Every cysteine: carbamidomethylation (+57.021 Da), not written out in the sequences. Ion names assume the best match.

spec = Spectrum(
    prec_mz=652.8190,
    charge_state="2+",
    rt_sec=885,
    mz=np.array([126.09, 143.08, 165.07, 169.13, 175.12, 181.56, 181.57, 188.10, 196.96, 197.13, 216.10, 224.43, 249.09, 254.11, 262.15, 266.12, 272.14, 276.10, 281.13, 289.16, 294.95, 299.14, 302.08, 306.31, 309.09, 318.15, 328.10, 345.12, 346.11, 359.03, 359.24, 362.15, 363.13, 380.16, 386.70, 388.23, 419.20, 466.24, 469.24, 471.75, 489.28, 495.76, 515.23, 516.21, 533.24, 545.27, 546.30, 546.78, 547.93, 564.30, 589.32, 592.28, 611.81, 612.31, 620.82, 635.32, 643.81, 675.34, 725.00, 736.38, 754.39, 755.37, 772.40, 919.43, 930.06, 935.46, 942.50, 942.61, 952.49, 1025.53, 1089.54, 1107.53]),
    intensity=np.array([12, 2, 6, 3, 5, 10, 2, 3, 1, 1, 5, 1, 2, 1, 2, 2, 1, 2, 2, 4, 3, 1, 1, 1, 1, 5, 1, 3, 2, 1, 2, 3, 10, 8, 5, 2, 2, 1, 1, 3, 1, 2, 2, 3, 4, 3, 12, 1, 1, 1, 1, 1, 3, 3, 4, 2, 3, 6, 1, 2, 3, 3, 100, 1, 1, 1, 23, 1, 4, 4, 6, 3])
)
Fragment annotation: 175.12 = y1 | 289.16 = y2 | 388.23 = y3 | 489.28 = y4 | 546.30 = y5 | 675.34 = y6 | 772.40 = y7 | 386.70 = y7^2 | 942.50 = y8 | 471.75 = y8^2 | 1089.54 = y9 | 545.27 = y9^2 | 216.10 = b2 | 363.13 = b3 | 533.24 = b4 | 272.14 = y2-NH3 | 754.39 = y7-H2O | 755.37 = y7-NH3 | 1025.53 = y9-CH4SO | 299.14 = b3-CH4SO | 345.12 = b3-H2O | 346.11 = b3-NH3 | 469.24 = b4-CH4SO | 515.23 = b4-H2O | 516.21 = b4-NH3 | 188.10 = a2 | 620.82 = parent-CH4SO^2 | 643.81 = parent-H2O^2 | 249.09 = int(TM(+15.99)) | 318.15 = int(M(+15.99)K(+42.01)) | 419.20 = int(TM(+15.99)K(+42.01)) | 126.09 = immonium K(ac)-NH3
Rank 1: NTM(+15.99)K(+42.01)PEGTVNR, probability 99%
Molecular formula: C52H89N17O20S
Mass error: +3.4 ppm
Explained intensity: 73%
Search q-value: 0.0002
Protein: Putative flavin carrier protein 3 (FLC3, P53121)
Position in protein: 605-615
Order taken from the database: N1-T2

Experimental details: The sample was obtained from Saccharomyces cerevisiae. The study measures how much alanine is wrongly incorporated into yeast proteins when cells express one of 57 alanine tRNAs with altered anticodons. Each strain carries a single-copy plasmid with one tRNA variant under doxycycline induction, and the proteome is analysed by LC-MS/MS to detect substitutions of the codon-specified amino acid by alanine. Experimental condition: material: cells; medium: medium lacking leucine and uracil. The protease here was trypsin. Fragment spectra were generated by HCD and measured on Orbitrap Eclipse.